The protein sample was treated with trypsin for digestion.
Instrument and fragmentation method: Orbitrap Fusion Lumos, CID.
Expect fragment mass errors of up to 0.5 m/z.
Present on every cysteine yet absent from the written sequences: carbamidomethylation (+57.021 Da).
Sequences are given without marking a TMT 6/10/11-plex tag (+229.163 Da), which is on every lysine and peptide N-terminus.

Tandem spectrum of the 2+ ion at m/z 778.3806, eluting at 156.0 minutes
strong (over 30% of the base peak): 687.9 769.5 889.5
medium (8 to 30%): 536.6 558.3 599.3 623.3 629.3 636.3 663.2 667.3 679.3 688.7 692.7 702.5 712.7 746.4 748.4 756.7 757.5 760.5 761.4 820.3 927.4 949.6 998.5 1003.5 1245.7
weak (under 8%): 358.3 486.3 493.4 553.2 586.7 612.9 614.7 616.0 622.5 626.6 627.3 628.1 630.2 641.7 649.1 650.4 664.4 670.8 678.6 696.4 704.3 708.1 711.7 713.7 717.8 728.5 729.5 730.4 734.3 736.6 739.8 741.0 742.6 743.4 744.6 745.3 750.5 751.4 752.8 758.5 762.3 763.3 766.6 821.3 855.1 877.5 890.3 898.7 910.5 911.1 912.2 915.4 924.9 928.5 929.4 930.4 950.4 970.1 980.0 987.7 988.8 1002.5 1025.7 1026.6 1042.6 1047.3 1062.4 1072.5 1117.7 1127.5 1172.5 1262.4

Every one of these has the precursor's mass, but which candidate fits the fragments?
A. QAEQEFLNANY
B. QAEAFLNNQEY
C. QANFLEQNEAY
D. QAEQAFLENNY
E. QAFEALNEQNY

B (QAEAFLNNQEY). How many b and y ions match? 5 for A, 12 for B, 2 for C, 5 for D and 7 for E.

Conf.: high
Interpreted peaks: y4 553.2 | y5 667.3 | y7 927.4 | y8 998.5 | y9 1127.5 | b1 358.3 | b3 558.3 | b4 629.3 | b6 889.5 | b7 1003.5 | b8 1117.7 | b9 1245.7 | y6-17 763.3 | a5 748.4 | prec-18^2+ 769.5 | b4 M+1 630.2 | y7 M+1 928.5